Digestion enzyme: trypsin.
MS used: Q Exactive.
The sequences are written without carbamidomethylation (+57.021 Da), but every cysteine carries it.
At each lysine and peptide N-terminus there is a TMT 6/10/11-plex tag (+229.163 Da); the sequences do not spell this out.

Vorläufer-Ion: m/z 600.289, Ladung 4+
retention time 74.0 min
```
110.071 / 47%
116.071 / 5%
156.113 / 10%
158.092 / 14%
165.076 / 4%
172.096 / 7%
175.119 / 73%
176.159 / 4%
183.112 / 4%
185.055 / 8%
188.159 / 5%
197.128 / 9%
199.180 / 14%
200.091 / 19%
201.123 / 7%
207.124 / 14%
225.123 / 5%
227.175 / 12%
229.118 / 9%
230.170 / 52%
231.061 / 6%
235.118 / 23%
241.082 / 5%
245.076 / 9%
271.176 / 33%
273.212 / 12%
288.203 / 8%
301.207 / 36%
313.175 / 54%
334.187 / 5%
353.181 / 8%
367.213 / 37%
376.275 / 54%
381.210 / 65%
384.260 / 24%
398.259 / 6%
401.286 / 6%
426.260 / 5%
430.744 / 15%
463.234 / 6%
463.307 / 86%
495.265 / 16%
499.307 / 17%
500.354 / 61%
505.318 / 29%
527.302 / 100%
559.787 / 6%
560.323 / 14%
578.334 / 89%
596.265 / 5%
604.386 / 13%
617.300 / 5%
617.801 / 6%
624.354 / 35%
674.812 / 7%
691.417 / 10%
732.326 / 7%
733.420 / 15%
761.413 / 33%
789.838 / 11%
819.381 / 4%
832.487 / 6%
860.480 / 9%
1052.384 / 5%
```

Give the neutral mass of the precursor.
Result 2397.127 Da; calc: (m/z − 1.00728) × 4.

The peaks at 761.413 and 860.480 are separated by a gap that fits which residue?
The two peaks differ by 99.067; this matches valine (V), residue mass 99.068.

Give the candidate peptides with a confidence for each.
#1 APEPHVEEDDDDELDSK (0.99)

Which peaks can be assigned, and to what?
[(110.071, "imm H"), (201.123, "internal VE-CO"), (207.124, "internal PH-CO"), (229.118, "internal VE"), (230.170, "intact tag"), (231.061, "internal DD"), (235.118, "internal PH"), (245.076, "internal ED"), (273.212, "a1"), (301.207, "b1"), (334.187, "internal PHV"), (376.275, "y1"), (381.210, "b5^2+"), (398.259, "b2"), (430.744, "b6^2+"), (463.307, "y2"), (495.265, "b7^2+"), (499.307, "a3"), (527.302, "b3"), (559.787, "b8^2+"), (560.323, "y3-H2O"), (578.334, "y3"), (617.300, "b9^2+"), (617.801, "b9^2+ iso1"), (624.354, "b4"), (674.812, "b10^2+"), (691.417, "y4"), (732.326, "b11^2+"), (733.420, "a5"), (761.413, "b5"), (789.838, "b12^2+"), (832.487, "a6"), (860.480, "b6")]

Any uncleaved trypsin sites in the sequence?
There are none.

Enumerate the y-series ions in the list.
y1, y2, y3 and y4.

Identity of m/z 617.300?
The peak at m/z 617.300 belongs to b9^2+, i.e. the first 9 residues (APEPHVEED), charge 2+.